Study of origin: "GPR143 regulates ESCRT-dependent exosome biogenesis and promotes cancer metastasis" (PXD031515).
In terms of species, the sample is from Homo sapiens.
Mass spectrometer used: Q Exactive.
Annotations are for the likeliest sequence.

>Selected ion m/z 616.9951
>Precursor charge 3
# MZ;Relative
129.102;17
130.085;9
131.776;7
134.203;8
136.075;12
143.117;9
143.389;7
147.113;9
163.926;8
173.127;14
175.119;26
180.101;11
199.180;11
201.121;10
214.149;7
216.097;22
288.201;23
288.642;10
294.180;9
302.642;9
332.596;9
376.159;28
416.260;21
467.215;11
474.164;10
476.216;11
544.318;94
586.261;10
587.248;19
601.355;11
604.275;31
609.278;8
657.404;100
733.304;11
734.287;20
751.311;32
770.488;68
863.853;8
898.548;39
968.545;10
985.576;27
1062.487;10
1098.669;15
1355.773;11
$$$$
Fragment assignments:
int LS-CO: 173.127
y1: 175.119
int LS: 201.121
b2: 216.097
y2: 288.201
y3: 416.260
b4-NH3: 474.164
int SM(ox)QL: 476.216
y4: 544.318
b5-H2O: 586.261
b5-NH3: 587.248
b5: 604.275
y5: 657.404
b6-H2O: 733.304
b6-NH3: 734.287
b6: 751.311
y6: 770.488
y7: 898.548
y8-NH3: 968.545
y8: 985.576
y9: 1098.669
Proposed sequence: QSM(ox)QLM(ox)LSQLIQQLR (very strong)
Chemical formula: C77H137N23O25S2; Calculated monoisotopic mass: 1847.9597 Da; Matched intensity: 72%; Bonds covered: 11 of 14; Protein: Conserved oligomeric Golgi complex subunit 8 (COG8, Q96MW5); Protein positions: 203-217; Protein's organism: Homo sapiens; Precursor neutral mass: 1847.963 Da; Residues whose order the peaks leave open: Q1-S2, M3-L5